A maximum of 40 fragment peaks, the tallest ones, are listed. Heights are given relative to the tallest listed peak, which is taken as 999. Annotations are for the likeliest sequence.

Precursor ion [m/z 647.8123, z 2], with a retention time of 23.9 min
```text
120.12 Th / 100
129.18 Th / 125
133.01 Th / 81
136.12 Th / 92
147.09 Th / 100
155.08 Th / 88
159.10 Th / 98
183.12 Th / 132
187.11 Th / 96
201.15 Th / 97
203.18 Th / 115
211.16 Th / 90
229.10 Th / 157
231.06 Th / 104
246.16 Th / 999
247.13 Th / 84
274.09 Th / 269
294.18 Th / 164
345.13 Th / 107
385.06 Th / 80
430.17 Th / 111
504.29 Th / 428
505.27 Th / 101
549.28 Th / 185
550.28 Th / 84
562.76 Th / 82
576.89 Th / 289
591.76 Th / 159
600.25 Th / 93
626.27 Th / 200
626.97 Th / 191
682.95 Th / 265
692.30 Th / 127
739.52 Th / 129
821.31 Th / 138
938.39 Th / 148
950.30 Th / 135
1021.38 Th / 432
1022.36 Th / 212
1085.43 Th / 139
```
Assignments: [(120.12, "imm(F)"), (133.01, "a1"), (147.09, "y1"), (246.16, "a2"), (274.09, "b2"), (294.18, "y2"), (345.13, "b3"), (504.29, "y4"), (505.27, "y4 iso1"), (692.30, "y6"), (821.31, "y7"), (950.30, "y8"), (1021.38, "y9"), (1022.36, "y9 iso1")]
First choice: C(+57.02)IAEEGMPIFK
Confidence: 99%
Lower-ranked matches: none
Theoretical neutral mass: 1293.6097 Da | Error: +0.2 ppm | Cleavages seen: 7 of 10 | Source protein: DnaJ-like-2, isoform A (Droj2, Q9VFV9) | Position in protein: 308-318 | Species: Drosophila melanogaster | Precursor neutral mass: 1293.610 Da | Residues the ladder does not order: C1-I2, G6-M7, P8-I9

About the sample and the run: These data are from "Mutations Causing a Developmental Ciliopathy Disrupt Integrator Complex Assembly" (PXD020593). Organisms in this study: Drosophila melanogaster and Homo sapiens. Nuclear extracts, anti-FLAG agarose immunoprecipitation, S-Trap digestion with trypsin; nanoLC-MS/MS on C18 PepMap column, Orbitrap Fusion, positive mode top-speed DDA with ion-trap CID MS/MS, label free. For digestion, trypsin was used. Spectrometer: Orbitrap Fusion. Fragment m/z values are accurate only to about 0.5.